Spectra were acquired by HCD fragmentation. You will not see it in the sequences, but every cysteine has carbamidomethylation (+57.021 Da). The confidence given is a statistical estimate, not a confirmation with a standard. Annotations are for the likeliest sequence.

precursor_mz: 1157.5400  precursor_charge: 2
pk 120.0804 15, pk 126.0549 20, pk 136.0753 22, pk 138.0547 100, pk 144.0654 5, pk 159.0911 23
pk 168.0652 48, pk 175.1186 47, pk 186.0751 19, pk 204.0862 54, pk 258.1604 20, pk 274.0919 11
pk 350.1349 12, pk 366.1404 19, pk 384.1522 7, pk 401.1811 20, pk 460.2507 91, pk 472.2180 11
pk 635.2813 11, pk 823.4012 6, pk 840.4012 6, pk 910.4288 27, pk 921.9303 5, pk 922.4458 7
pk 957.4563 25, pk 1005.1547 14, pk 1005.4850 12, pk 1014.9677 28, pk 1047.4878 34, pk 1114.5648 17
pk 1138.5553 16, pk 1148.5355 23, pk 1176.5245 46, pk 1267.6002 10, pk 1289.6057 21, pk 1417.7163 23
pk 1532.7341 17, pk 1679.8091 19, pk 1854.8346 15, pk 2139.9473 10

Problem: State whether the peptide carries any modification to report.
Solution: None to report.

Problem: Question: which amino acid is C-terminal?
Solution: R, arginine.

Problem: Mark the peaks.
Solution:
y1+ +R: 175.1186
y4+ +GLD: 460.2507
y7+ +TFD: 823.4012
y8+ +S: 910.4288
y9+ +H: 1047.4878
y10+ +E: 1176.5245
y11+ +I: 1289.6057
y12+ +K: 1417.7163
y13+ +D: 1532.7341
y14+ +F: 1679.8091
y14++: 840.4012
y15++ +Y: 921.9303
y16++ +A: 957.4563
y17++ +D: 1014.9677
b3+ +WVD: 401.1811
b4+ +A: 472.2180
b5+ +Y: 635.2813
b9+: 1138.5553
b10+ +E: 1267.6002
b15+: 1854.8346
b18+ +GLD: 2139.9473
a2+: 258.1604
prec-H2O++: 1148.5355
int DAY: 350.1349
immonium F: 120.0804
immonium Y: 136.0753
immonium W: 159.0911

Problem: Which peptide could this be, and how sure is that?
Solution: WVDAYFDKIEHSTFDGLDR (99%)

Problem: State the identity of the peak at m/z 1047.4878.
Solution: The signal at m/z 1047.4878 is annotated y9+: the last 9 residues (HSTFDGLDR), charge 1+.